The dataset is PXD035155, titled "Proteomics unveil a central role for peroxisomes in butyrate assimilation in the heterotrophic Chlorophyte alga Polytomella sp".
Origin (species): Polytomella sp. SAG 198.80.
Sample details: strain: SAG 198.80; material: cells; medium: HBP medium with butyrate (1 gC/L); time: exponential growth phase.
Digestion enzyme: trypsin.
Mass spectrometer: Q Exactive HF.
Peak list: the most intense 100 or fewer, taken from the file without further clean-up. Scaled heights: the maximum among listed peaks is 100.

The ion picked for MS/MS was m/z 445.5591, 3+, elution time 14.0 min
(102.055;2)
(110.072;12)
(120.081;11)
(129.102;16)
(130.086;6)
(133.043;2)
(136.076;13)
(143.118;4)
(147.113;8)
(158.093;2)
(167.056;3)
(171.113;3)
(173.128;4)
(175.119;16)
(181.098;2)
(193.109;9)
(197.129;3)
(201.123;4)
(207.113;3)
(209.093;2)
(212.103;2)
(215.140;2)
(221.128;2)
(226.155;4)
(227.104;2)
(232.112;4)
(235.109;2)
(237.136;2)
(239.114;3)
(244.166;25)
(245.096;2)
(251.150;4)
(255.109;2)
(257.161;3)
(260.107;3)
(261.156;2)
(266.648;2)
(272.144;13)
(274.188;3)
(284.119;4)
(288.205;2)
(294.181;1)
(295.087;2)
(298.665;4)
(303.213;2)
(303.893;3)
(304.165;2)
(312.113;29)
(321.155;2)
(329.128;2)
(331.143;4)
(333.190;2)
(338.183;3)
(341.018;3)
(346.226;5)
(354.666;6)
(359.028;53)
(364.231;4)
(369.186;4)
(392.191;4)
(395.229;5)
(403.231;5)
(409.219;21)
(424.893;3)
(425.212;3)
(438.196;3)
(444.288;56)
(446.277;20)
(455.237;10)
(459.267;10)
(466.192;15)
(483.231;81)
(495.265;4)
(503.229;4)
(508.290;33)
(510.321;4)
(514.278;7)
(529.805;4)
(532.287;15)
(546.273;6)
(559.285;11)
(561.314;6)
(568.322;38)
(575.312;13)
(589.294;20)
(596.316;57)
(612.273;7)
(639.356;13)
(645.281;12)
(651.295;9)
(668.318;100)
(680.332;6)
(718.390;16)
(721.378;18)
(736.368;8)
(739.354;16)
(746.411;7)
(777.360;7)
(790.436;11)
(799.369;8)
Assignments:
- y1 +R, 175.119
- y2 +Y, 338.183
- y3 +A, 409.219
- y4 +V, 508.290
- y5 +C(cam), 668.318
- y6 +A, 739.354
- b3 +RDP, 369.186
- b4 +N, 483.231
- b5 +L, 596.316
- b5^2, 298.665
- y1-17, 158.093
- y2-17, 321.155
- y3-17, 392.191
- y5-17, 651.295
- b2-17, 255.109
- a4, 455.237
- a5, 568.322
- internal-AC(cam)V, 331.143
- imm C(cam), 133.043
- imm Y, 136.076
Assignment: RDPNLAC(cam)VAYR
Reliability: almost certain
Competing matches: nothing close
Formula: C56H91N19O17S | Precursor error: -0.5 ppm | Matched intensity: 41% | Backbone bonds with an ion: 8 of 10 | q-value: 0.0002 | Protein match: Clathrin heavy chain (PPAR00522_LOCUS12783, A0A7S0V4E8) | Position in protein: 918-928 | Neutral mass: 1333.655 Da